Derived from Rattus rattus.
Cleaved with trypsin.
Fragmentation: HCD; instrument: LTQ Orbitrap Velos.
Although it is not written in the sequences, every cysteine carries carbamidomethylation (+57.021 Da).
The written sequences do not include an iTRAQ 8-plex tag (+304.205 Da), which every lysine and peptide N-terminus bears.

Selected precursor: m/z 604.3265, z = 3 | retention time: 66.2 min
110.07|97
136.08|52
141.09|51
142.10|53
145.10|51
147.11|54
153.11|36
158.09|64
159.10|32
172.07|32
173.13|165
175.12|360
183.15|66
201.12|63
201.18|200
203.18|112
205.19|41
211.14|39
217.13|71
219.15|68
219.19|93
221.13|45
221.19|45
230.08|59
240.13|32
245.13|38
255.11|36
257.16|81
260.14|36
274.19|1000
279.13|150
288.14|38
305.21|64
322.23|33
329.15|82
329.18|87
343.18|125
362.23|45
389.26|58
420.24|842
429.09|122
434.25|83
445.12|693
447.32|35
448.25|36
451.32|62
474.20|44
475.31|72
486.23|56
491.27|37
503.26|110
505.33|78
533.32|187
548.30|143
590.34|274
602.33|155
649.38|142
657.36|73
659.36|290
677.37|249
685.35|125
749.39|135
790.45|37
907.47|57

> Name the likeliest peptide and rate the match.
DLGSLNGTFVNDVR (near certain, 99%)

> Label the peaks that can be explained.
158.09: y1-NH3; 172.07: internal NG; 173.13: internal SL-CO; 175.12: y1; 201.12: internal SL; 230.08: internal ND; 257.16: y2-NH3; 274.19: y2; 305.21: whole tag; 329.15: internal VND; 420.24: b1; 486.23: y4-NH3; 503.26: y4; 505.33: a2; 533.32: b2; 590.34: b3; 602.33: y5; 649.38: a4; 659.36: b4-H2O; 677.37: b4; 749.39: y6; 790.45: b5; 907.47: y8